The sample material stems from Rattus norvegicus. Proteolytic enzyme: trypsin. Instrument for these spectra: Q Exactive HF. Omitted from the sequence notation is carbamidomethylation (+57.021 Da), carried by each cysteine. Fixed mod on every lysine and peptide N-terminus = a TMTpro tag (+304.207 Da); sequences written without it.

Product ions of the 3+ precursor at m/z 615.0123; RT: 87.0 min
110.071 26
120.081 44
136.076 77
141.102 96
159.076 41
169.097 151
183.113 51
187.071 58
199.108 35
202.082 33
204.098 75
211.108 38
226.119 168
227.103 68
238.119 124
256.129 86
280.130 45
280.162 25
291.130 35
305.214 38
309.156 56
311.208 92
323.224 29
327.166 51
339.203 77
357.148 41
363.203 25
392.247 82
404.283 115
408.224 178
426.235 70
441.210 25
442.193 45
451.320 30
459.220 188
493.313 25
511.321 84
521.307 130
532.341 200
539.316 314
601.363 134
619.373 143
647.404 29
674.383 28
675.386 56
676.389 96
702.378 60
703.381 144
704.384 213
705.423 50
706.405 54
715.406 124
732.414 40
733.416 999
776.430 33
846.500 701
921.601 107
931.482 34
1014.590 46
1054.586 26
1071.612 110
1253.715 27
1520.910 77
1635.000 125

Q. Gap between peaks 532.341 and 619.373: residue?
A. Gap: 87.032 | Match: serine (S) | Residue mass: 87.032

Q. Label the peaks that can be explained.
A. PA-CO internal at 141.102, AS internal at 159.076, PA internal at 169.097, y2-NH3 at 187.071, SN internal at 202.082, y2 at 204.098, PAG internal at 226.119, PAS-H2O internal at 238.119, PAS internal at 256.129, y3 at 291.130, cleaved tag at 305.214, PASA internal at 327.166, LPAG internal at 339.203, b1 at 404.283, PAGIS internal at 426.235, y5-H2O at 441.210, y5-NH3 at 442.193, y5 at 459.220, b3 at 532.341, PAGISL internal at 539.316, b4-H2O at 601.363, b4 at 619.373, a5 at 705.423, b5-H2O at 715.406, b5 at 733.416, b6 at 846.500, b8 at 1014.590, b9-NH3 at 1054.586, b9 at 1071.612, b11-H2O at 1253.715

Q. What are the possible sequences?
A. VGASNLPAGISLPASAN (prob. 0.99)

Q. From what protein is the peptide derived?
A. Amino acid transporter heavy chain SLC3A2 (Slc3a2, Q794F9), residues 472 to 488.

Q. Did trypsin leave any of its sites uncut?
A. No site was missed.